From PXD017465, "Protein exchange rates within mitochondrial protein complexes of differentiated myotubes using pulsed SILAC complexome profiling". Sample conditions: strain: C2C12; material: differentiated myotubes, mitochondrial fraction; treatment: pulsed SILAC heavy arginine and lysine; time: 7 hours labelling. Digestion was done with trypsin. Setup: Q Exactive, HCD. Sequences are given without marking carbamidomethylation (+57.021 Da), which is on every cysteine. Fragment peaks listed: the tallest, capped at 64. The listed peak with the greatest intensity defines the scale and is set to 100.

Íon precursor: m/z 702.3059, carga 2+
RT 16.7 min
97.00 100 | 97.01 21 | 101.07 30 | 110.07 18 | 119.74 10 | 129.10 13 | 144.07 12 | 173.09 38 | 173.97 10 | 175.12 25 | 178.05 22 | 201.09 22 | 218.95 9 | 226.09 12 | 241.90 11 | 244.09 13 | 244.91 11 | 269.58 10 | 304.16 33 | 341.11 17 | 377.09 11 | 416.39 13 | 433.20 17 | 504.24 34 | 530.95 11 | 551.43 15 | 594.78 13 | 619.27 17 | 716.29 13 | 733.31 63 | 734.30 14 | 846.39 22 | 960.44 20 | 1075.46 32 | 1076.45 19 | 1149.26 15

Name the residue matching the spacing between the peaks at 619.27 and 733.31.
The difference is 114.04, which corresponds to asparagine (N), residue mass 114.04.

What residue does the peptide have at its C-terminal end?
Arginine (R).

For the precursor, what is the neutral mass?
1402.597 Da; that is (m/z − 1.00728) times 2.

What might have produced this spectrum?
AEQDNLNDAEER (99%)

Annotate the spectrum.
y6	733.31
a2	173.09
y4	504.24
y2	304.16
y9	1075.46
imm(Q)	101.07
y1	175.12
b2	201.09
y7	846.39
y8	960.44
y5	619.27
y3	433.20
int(QD)	244.09
y6-17	716.29

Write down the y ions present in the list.
y1, y2, y3, y4, y5, y6, y7, y8 and y9.

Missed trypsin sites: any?
None present.

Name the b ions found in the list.
b2.